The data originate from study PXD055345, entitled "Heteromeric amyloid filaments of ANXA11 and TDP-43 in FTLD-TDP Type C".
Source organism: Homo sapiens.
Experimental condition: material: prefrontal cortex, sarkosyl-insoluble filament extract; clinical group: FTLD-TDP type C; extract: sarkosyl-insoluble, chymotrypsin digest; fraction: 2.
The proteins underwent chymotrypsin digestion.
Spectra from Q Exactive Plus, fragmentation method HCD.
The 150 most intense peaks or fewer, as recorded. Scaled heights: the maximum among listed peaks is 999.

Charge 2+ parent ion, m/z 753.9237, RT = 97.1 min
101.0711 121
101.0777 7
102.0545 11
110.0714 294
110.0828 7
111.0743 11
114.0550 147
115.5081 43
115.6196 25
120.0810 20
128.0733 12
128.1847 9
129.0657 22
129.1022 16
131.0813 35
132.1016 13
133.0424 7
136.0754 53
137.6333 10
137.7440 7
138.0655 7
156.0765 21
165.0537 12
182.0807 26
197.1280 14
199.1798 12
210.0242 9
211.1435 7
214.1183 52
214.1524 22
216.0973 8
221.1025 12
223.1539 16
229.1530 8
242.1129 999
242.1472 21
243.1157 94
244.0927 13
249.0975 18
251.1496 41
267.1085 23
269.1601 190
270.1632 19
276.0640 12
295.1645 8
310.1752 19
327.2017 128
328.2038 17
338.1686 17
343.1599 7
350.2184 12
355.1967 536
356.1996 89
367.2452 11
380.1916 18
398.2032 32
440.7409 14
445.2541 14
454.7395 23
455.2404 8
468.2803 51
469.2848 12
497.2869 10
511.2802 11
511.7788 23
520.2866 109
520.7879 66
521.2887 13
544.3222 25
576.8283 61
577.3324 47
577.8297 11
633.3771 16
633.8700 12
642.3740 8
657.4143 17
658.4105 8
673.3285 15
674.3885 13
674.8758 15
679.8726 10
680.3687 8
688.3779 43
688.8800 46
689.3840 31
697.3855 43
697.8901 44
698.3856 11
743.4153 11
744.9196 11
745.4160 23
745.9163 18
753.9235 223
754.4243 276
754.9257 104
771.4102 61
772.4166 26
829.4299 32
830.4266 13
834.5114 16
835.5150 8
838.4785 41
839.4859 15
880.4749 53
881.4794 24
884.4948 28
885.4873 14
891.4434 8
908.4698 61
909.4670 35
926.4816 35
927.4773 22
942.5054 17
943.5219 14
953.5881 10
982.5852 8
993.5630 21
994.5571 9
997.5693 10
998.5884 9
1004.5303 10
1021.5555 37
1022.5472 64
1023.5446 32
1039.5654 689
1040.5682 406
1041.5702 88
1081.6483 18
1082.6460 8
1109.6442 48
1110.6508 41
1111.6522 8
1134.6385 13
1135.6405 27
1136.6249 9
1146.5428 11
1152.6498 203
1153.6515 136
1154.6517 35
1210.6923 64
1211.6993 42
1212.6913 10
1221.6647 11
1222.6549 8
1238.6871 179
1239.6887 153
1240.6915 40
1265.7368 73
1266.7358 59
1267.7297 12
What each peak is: 101.0711 imm. Q, 102.0545 imm. E, 110.0714 imm. H, 111.0743 imm. H 13C, 114.0550 b(1), 120.0810 imm. F, 132.1016 y(1), 211.1435 internal LP, 214.1183 a(2), 214.1524 internal QI-CO, 242.1129 b(2), 242.1472 internal QI, 243.1157 b(2) 13C, 249.0975 internal EH-H2O, 251.1496 y(2)-H2O, 267.1085 internal EH, 269.1601 y(2), 270.1632 y(2) 13C, 327.2017 a(3), 328.2038 a(3) 13C, 338.1686 b(3)-NH3, 355.1967 b(3), 356.1996 b(3) 13C, 367.2452 internal PIR, 380.1916 y(3)-H2O, 398.2032 y(3), 468.2803 b(4), 469.2848 b(4) 13C, 511.2802 y(8)-H2O++, 511.7788 y(8)-NH3++, 520.2866 y(8)++, 520.7879 y(8)++ 13C, 521.2887 y(8)++ 13C2, 576.8283 y(9)++, 577.3324 y(9)++ 13C, 577.8297 y(9)++ 13C2, 642.3740 internal PIRFQ, 673.3285 y(5), 688.3779 b(11)++, 688.8800 y(11)-NH3++, 689.3840 y(11)-NH3++ 13C, 744.9196 prec-H2O++, 745.4160 prec-NH3++, 745.9163 prec-NH3++ 13C, 753.9235 prec++, 754.4243 prec++ 13C, 754.9257 prec++ 13C2, 771.4102 internal PIRFQE, 772.4166 internal PIRFQE 13C, 829.4299 y(6), 830.4266 y(6) 13C, 834.5114 b(7), 835.5150 b(7) 13C, 942.5054 y(7), 1021.5555 y(8)-H2O, 1022.5472 y(8)-NH3, 1023.5446 y(8)-NH3 13C, 1039.5654 y(8), 1040.5682 y(8) 13C, 1041.5702 y(8) 13C2, 1081.6483 a(9), 1082.6460 a(9) 13C, 1109.6442 b(9), 1110.6508 b(9) 13C, 1111.6522 b(9) 13C2, 1134.6385 y(9)-H2O, 1152.6498 y(9), 1153.6515 y(9) 13C, 1154.6517 y(9) 13C2, 1210.6923 a(10), 1211.6993 a(10) 13C, 1221.6647 b(10)-NH3, 1238.6871 b(10), 1239.6887 b(10) 13C, 1240.6915 b(10) 13C2, 1265.7368 y(10), 1266.7358 y(10) 13C, 1267.7297 y(10) 13C2
Assignment: [+42.0106]-AQILPIRFQEHL 99%
Elemental formula: C70H111N19O18
Precursor error: -1.7 ppm
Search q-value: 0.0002
Protein's organism: Homo sapiens
Residues whose order the peaks leave open: F8-Q9